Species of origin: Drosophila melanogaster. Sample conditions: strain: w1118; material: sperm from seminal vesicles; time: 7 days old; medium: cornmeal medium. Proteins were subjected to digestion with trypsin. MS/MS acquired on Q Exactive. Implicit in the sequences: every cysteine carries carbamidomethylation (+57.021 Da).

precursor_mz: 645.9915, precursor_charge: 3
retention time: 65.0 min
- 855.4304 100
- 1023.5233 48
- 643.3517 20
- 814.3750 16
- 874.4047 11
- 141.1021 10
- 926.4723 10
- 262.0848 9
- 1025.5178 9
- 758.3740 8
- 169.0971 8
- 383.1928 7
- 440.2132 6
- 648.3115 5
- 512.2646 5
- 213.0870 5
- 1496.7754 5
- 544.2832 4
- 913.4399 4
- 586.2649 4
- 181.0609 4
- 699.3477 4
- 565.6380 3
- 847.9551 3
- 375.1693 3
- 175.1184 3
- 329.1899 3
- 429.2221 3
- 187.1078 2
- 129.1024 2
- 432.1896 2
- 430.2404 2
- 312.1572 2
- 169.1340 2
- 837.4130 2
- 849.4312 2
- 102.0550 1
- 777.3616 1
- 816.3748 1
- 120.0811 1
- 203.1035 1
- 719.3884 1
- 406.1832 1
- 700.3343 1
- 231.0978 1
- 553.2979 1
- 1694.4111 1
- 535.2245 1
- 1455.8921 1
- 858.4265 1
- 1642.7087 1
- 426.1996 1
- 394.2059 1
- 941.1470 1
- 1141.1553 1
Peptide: NM[Oxidation]IGPGIDVPAPDVNTGPR
Posterior probability: 0.99
Mods: oxidation on M2 | Elemental formula: C82H134N24O28S | Monoisotopic mass: 1934.9520 Da | Error: +0.3 ppm | Share of listed intensity explained: 78% | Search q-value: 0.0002 | Protein: Glutamate dehydrogenase (bb8, Q9VCN3) | Measured neutral mass: 1934.953 Da | Stretches of unproven order: N1-M2, P5-G6, G17-P18
Peak identities: 855.43 is y8; 1023.52 is y10; 643.35 is y6; 814.38 is b8; 141.10 is int PA-28; 926.47 is y9; 262.08 is b2; 758.37 is y7; 169.10 is int PA; 383.19 is int PGID; 512.26 is y10^2; 213.09 is int PD; 544.28 is y5; 913.44 is b9; 586.26 is b6; 699.35 is b7; 375.17 is b3; 175.12 is y1; 329.19 is y3; 432.19 is b4; 430.24 is y4; 312.16 is int DVP; 837.41 is y8-18; 426.20 is int PDVN